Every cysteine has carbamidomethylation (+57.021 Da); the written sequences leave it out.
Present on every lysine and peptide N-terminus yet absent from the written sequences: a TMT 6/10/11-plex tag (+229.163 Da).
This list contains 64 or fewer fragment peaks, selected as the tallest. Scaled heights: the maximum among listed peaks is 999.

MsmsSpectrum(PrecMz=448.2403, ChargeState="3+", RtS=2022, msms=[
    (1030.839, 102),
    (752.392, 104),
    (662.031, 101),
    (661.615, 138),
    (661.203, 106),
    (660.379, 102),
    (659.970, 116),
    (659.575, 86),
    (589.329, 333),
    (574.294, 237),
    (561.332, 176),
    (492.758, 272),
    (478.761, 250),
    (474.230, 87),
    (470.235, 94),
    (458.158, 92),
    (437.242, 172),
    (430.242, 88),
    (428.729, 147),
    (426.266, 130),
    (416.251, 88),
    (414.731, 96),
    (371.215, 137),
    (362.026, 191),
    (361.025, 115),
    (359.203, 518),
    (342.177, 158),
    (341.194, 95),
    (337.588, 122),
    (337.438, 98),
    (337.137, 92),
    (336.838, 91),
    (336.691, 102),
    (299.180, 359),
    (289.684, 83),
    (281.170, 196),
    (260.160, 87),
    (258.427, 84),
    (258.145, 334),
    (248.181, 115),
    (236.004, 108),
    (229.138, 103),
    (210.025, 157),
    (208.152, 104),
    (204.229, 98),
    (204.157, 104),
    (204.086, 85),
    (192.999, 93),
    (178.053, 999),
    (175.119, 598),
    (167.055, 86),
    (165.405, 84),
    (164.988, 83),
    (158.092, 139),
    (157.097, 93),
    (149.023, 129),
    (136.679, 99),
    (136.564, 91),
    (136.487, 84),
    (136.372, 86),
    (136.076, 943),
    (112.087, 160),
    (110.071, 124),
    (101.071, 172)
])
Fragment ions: 175.119 y1 +R | 359.203 y3 +PS | 574.294 y5 +SQ | 428.729 b5++ | 492.758 b6++ +Q | 158.092 y1-NH3 | 341.194 y3-H2O | 342.177 y3-NH3 | 470.235 y4-NH3 | 426.266 b2-NH3 | 589.329 b3-NH3 | 752.392 b4-NH3 | 101.071 imm Q | 112.087 imm R-NH3 | 136.076 imm Y
Candidates, best first:
#1 RGYYSQPSR 98%
Precursor mass error: -0.1 ppm
Explained intensity: 38%
Bond coverage: 4 of 8
Neutral mass: 1341.699 Da
Order taken from the database: R1-Y4, P7-S8

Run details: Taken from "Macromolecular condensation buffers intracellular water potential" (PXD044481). The sample derives from Mus musculus. Sample details: material: primary lung fibroblasts; tmt channels: control, hypoosmotic, hyperosmotic, low temperature, high temperature (duplicates) mixed in one run. Peptides were generated by digestion with trypsin. Fragmentation: HCD; instrument: Q Exactive.